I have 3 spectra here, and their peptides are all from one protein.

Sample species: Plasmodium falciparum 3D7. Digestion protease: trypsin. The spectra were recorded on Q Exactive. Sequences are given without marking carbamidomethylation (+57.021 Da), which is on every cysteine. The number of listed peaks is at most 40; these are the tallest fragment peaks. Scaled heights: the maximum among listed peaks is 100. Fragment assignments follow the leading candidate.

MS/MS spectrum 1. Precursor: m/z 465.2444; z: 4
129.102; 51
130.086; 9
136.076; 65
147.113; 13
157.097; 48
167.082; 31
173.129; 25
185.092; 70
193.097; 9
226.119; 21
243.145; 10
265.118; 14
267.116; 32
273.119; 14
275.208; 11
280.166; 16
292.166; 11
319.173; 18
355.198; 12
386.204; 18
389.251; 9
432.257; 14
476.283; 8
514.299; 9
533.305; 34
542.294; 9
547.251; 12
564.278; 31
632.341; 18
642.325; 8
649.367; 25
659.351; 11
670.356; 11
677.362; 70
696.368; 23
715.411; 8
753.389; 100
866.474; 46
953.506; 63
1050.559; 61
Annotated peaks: y1 (147.113) | y2 (275.208) | y3 (389.251) | y4 (476.283) | y5 (533.305) | y6 (696.368) | y7 (753.389) | y8 (866.474) | y9 (953.506) | y10 (1050.559) | b2 (292.166) | b5 (564.278) | b6 (677.362) | y1-H2O (129.102) | y1-NH3 (130.086) | b5-NH3 (547.251) | b6-H2O (659.351) | a6 (649.367) | internal PS-CO (157.097) | internal PS-H2O (167.082) | internal PS (185.092) | internal NK (243.145) | internal GTN (273.119) | internal PSIG (355.198) | internal GTNL (386.204) | Y immonium (136.076)
Candidate: YKGTNLMPSIGYGSNKK
Match confidence: 99%

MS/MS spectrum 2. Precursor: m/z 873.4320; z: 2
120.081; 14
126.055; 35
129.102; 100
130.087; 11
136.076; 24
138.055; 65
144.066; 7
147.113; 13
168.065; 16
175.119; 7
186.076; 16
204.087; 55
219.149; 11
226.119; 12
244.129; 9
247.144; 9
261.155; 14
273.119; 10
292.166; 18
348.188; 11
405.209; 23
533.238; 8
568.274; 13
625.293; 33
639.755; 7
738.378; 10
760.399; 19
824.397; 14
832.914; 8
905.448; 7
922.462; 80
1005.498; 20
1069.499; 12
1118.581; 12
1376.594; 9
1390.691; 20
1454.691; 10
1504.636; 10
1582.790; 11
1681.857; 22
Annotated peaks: y1 (147.113) | y2 (261.155) | y3 (348.188) | y4 (405.209) | y5 (568.274) | y6 (625.293) | y7 (738.378) | y9 (922.462) | y10 (1069.499) | y14 (1454.691) | y15 (1582.790) | b2 (292.166) | b7 (824.397) | y1-H2O (129.102) | y1-NH3 (130.087) | y2-NH3 (244.129) | y10-CH4SO (1005.498) | y11-CH4SO (1118.581) | y14-CH4SO (1390.691) | b7-CH4SO (760.399) | internal GTN (273.119) | Y immonium (136.076)
Candidate: YKGTNLM[Oxidation]PSIGYGSNK
Match confidence: 99%

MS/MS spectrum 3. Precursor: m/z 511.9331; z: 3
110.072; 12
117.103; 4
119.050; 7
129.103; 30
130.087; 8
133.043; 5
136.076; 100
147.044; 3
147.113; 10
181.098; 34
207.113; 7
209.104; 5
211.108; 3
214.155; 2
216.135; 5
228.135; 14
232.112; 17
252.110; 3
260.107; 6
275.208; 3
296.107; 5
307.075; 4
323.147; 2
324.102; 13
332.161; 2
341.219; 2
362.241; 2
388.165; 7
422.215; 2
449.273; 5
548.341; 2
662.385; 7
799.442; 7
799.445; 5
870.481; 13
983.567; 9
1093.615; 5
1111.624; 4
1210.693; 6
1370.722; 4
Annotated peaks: y1 (147.113) | y2 (275.208) | y3 (362.241) | y4 (449.273) | y5 (548.341) | y6 (662.385) | y7 (799.442) | y8 (870.481) | y9 (983.567) | y10 (1111.624) | y11 (1210.693) | y12 (1370.722) | b2 (324.102) | y1-H2O (129.103) | y1-NH3 (130.087) | y4-H2O++ (216.135) | y10-H2O (1093.615) | a2 (296.107) | internal AH (209.104) | internal VQ (228.135) | internal CV-CO (232.112) | internal HN (252.110) | internal CV (260.107) | internal AHN (323.147) | internal VQI (341.219) | internal CVQ (388.165) | internal AHNV (422.215) | H immonium (110.072) | C(cam) immonium (133.043) | Y immonium (136.076)
Candidate: YCVQIAHNVSSKK
Match confidence: 99%

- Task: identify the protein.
  60S ribosomal protein L32 (PF3D7_0903900, Q8I3B0).

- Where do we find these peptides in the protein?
  YKGTNLMPSIGYGSNK (46-61), YKGTNLMPSIGYGSNKK (46-62), YCVQIAHNVSSKK (92-104).

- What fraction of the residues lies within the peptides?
  23% coverage, from 30 of 131 residues.